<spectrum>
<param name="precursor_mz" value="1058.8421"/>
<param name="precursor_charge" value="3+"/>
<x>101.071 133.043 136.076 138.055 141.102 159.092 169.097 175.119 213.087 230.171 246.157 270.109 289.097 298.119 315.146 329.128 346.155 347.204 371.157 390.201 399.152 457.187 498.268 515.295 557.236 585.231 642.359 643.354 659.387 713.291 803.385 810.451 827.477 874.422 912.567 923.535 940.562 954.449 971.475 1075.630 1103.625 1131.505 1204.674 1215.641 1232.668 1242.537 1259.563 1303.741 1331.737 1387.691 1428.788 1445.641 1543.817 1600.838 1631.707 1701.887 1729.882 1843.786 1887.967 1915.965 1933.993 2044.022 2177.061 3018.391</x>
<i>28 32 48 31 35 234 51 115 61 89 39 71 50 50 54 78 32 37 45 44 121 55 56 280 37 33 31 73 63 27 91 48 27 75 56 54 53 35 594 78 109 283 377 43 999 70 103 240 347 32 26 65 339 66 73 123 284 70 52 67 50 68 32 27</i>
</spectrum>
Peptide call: (tmt)-C(cam)LRPALYEVPDGEWQC(cam)PAC(cam)QPATAR
Confidence in the match: very strong
Elemental formula: C134[13C]4H213N38[15N]O41S3 | Monoisotopic mass: 3173.5048 Da | Error: -0.1 ppm | Intensity explained: 95% | Bonds covered: 21 of 24 | Source protein: Tyrosine-protein kinase BAZ1B (BAZ1B, Q9UIG0) | Cleavage: one end was not made by the enzyme | Residues whose order the peaks leave open: L2-R3, P4-A5, P21-A22
Fragment annotation:
175.119: y(1)
246.157: y(2)
347.204: y(3)
515.295: y(5)
643.354: y(6)
803.385: y(7)
874.422: y(8)
971.475: y(9)
1131.505: y(10)
1259.563: y(11)
1445.641: y(12)
1631.707: y(14)
1843.786: y(16)
390.201: b(1)
659.387: b(3)
827.477: b(5)
940.562: b(6)
1103.625: b(7)
1232.668: b(8)
1331.737: b(9)
1428.788: b(10)
1543.817: b(11)
1600.838: b(12)
1729.882: b(13)
1915.965: b(14)
2044.022: b(15)
498.268: y(5)-NH3
954.449: y(9)-NH3
1242.537: y(11)-NH3
642.359: b(3)-NH3
810.451: b(5)-NH3
923.535: b(6)-NH3
1215.641: b(8)-NH3
912.567: a(6)
1075.630: a(7)
1204.674: a(8)
1303.741: a(9)
1701.887: a(13)
1887.967: a(14)
141.102: internal-PA-CO
169.097: internal-PA
213.087: internal-PD
270.109: internal-PDG
289.097: internal-QC(cam)
315.146: internal-WQ
329.128: internal-C(cam)PA
399.152: internal-PDGE
457.187: internal-QC(cam)PA
585.231: internal-PDGEW
713.291: internal-PDGEWQ
101.071: Imm-Q
133.043: Imm-C(cam)
136.076: Imm-Y
159.092: Imm-W
230.171: tag ion

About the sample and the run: Biological source: Homo sapiens. Sample details: strain: iPSC line with NKX2-1 GFP and SFTPC tdTomato reporters; material: iPSC-derived alveolar epithelial type 2 cells; genotype: doxycycline-inducible KRAS G12D in AAVS1; extract: whole proteome; tmt mix: doxycycline vs vehicle. Digestion protease: trypsin. Acquisition instrument: Q Exactive HF-X. The peak lists were processed by MaxQuant, which moves fragments of known charge to their 1+ m/z.